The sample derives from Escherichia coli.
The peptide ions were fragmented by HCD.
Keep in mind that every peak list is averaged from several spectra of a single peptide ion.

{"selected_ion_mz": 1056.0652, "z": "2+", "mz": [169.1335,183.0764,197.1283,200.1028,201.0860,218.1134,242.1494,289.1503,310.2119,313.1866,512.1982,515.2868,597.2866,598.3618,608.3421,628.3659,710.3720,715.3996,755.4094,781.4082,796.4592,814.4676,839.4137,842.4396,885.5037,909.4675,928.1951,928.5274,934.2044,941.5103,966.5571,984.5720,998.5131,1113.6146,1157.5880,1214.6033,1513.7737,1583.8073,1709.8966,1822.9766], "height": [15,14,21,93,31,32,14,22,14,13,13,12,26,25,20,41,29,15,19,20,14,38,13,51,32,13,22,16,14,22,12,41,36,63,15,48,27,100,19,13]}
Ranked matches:
1. GKTDLISVAVEPTDSPVIAQA: near certain
PTMs: none | Elemental formula: C92H155N23O33 | Theoretical neutral mass: 2110.1158 Da | Share of listed intensity explained: 60% | Backbone bonds with an ion: 11 of 20 | From protein: Cysteine synthase A (cysK, P0ABK5) | Species: Escherichia coli | Order taken from the database: G1-L5, P12-S15, P16-V17, Q20-A21
What each peak is:
y2: 218.1134
y3: 289.1503
y6: 598.3618
y10: 998.5131
b5: 515.2868
b6: 628.3659
b7: 715.3996
b8: 814.4676
b9: 885.5037
b10: 984.5720
b11: 1113.6146
b15: 1513.7737
b17: 1709.8966
b18: 1822.9766
y2-18: 200.1028
y2-17: 201.0860
b8-18: 796.4592
b10-18: 966.5571
internal PV-28: 169.1335
internal PV: 197.1283
internal PVI: 310.2119
internal IAQ: 313.1866
internal PTDSPV: 597.2866